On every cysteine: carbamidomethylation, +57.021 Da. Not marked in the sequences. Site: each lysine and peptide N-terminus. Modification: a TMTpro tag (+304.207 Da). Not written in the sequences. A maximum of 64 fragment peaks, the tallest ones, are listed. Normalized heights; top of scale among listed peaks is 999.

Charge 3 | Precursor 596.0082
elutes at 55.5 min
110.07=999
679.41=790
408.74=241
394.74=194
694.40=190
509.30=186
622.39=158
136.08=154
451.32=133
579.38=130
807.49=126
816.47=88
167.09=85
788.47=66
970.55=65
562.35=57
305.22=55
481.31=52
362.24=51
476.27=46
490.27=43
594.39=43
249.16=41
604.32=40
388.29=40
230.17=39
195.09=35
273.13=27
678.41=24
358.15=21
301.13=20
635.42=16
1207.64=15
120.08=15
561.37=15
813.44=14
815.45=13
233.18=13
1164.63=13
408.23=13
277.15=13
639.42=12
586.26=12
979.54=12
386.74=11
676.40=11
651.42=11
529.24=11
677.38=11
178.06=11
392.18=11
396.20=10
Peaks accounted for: imm(H) = 110.07 | imm(F) = 120.08 | imm(Y) = 136.08 | GH-CO internal = 167.09 | GH internal = 195.09 | YL-CO internal = 249.16 | HY-CO internal = 273.13 | YL internal = 277.15 | HY internal = 301.13 | whole tag = 305.22 | GHY internal = 358.15 | b_1 = 362.24 | YLD internal = 392.18 | b_5²⁺ = 408.74 | y_1 = 451.32 | a_2 = 481.31 | b_6²⁺ = 490.27 | b_2 = 509.30 | HYLD internal = 529.24 | y_2-H2O = 561.37 | y_2-NH3 = 562.35 | y_2 = 579.38 | a_3 = 594.39 | b_8²⁺ = 604.32 | b_3 = 622.39 | a_4 = 651.42 | y_3-H2O = 676.40 | y_3-NH3 = 677.38 | b_4 = 679.41 | y_3 = 694.40 | a_5 = 788.47 | y_4 = 807.49 | b_5 = 816.47 | y_5 = 970.55 | b_6 = 979.54 | y_7 = 1164.63 | b_8 = 1207.64
ID: GFIGHYLDQK [very high, 99%]
Modifications: only the fixed ones | Precursor error: -2.4 ppm | Cleavages seen: 9 of 9 | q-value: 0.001 | Protein's organism: Homo sapiens | Neutral mass: 1785.003 Da | Peptide ends: one end was not made by the enzyme | Order not shown by the fragments: none

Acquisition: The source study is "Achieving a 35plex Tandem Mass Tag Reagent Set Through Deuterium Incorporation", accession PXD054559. Organism: Homo sapiens. Sample details: material: cells. Proteins were digested with trypsin. Precursor fragmentation: HCD.